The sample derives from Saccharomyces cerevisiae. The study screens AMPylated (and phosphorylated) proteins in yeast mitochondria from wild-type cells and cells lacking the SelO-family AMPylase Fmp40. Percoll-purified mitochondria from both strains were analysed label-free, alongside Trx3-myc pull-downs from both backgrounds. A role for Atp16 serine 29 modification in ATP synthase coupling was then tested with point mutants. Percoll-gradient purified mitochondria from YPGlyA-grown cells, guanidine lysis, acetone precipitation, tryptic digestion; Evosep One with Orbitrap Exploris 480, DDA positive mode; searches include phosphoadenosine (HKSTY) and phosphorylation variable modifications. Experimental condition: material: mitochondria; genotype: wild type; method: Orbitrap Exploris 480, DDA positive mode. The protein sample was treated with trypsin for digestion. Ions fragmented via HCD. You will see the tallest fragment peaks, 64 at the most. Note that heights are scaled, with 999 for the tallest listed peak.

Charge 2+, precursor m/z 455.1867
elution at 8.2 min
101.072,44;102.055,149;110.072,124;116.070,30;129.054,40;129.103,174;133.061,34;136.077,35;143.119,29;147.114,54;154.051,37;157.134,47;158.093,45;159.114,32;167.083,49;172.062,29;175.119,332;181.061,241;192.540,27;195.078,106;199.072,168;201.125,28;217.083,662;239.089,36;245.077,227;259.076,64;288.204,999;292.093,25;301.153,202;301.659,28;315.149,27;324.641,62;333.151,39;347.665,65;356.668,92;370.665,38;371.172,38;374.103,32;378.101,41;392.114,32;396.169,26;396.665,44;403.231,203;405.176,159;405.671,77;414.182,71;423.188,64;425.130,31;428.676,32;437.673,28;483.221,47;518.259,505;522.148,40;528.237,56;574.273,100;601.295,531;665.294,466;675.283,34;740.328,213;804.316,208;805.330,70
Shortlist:
  DEM[Oxidation]DDLR | 0.99
Modifications: oxidation on M3
Elemental formula: C34H56N10O17S
Precursor mass error: +4.7 ppm
Matched intensity: 60%
Bonds covered: 5 of 6
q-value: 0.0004
From protein: Mitochondrial outer membrane protein OM45 (OM45, P16547)
Precursor neutral mass: 908.359 Da
Peaks accounted for: 102.055 -> Imm-E, 158.093 -> y1-NH3, 175.119 -> y1, 217.083 -> a2, 245.077 -> b2, 288.204 -> y2, 301.153 -> y5-CH4SO++, 324.641 -> y5-NH3++, 333.151 -> y5++, 374.103 -> b3-H2O, 392.114 -> b3, 403.231 -> y3, 423.188 -> prec-CH4SO++, 518.259 -> y4, 601.295 -> y5-CH4SO, 665.294 -> y5